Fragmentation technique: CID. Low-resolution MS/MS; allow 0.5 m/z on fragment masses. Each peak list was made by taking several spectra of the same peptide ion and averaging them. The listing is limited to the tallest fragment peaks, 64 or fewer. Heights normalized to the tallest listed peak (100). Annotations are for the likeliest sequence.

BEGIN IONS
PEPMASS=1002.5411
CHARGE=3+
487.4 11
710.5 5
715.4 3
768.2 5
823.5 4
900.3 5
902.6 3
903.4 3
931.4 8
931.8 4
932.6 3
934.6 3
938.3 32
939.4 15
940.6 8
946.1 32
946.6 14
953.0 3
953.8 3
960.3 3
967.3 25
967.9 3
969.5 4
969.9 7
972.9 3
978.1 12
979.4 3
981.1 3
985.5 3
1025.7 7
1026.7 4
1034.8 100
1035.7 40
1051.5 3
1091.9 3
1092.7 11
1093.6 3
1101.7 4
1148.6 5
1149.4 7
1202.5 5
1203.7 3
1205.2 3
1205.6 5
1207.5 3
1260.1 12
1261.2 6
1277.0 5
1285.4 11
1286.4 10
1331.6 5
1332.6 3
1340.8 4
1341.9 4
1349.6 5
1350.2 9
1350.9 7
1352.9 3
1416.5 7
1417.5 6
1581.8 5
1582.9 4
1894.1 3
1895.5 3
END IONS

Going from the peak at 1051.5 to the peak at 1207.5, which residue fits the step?
Observed difference: 156.0. Matching residue: arginine (R). Residue mass: 156.1.

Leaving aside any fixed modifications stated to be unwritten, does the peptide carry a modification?
Yes, modified as follows: carbamidomethylation on C5.

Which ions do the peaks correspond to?
y4	487.4
y6	715.4
b15^2	902.6
y8	931.4
b8	938.3
b8 13C	939.4
y24^3	946.1
b16^2	953.0
y17^2	978.1
y18^2	1034.8
b9	1051.5
y19^2	1091.9
y10	1101.7
y20^2	1148.6
y21^2	1205.2
b10	1207.5
b22^2	1260.1
y22^2	1285.4
y12	1331.6
y12 13C	1332.6
y23^2	1350.2

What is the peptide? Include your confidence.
{"VAHEC[Carbamidomethyl]ILDIRPLKEETGISELDIAKR": "confident, 99%"}

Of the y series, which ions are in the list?
y4, y6, y8, y10, y12, y17, y18, y19, y20, y21, y22, y23 and y24.